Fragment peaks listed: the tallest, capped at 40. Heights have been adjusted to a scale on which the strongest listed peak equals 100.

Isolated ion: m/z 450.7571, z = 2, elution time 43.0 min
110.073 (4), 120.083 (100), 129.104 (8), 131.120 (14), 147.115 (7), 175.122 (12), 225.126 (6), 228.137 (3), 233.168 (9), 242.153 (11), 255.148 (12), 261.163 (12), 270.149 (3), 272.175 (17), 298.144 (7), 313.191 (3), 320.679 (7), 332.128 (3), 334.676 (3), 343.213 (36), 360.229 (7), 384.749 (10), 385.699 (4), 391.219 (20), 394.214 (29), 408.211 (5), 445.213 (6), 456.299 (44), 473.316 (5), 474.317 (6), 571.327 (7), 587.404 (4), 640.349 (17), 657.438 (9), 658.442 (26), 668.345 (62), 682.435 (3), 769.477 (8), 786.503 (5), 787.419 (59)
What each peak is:
| m/z | ion |
|---|---|
| 120.083 | immonium F |
| 175.122 | y1 |
| 233.168 | a2 |
| 255.148 | y2-NH3 |
| 261.163 | b2 |
| 272.175 | y2 |
| 298.144 | internal S[-18.0106]DI |
| 320.679 | y6++ |
| 332.128 | internal FS[-18.0106]D |
| 343.213 | y3 |
| 385.699 | y7-NH3++ |
| 394.214 | y7++ |
| 445.213 | b4 |
| 456.299 | y4 |
| 571.327 | y5 |
| 640.349 | y6 |
| 787.419 | y7 |
Assignment: LFS[-18.0106]DIAPR
Certainty: highly likely, 85%
Mass error: +14.6 ppm | Share of listed intensity explained: 62% | Cleavages seen: 7 of 7 | Protein: Large ribosomal subunit protein bL17 (rplQ, A0AAW9KBA1) | Residues: 89-96 | Taxon: Carnobacterium maltaromaticum | Observed mass: 899.500 Da | Residues whose order the peaks leave open: none

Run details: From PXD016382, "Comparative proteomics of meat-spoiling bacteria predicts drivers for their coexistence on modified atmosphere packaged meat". Sample details: material: bacterial cells; medium: meat simulation medium; time: exponential growth phase. Digestion: trypsin. Instrument and fragmentation method: Q Exactive HF-X, HCD.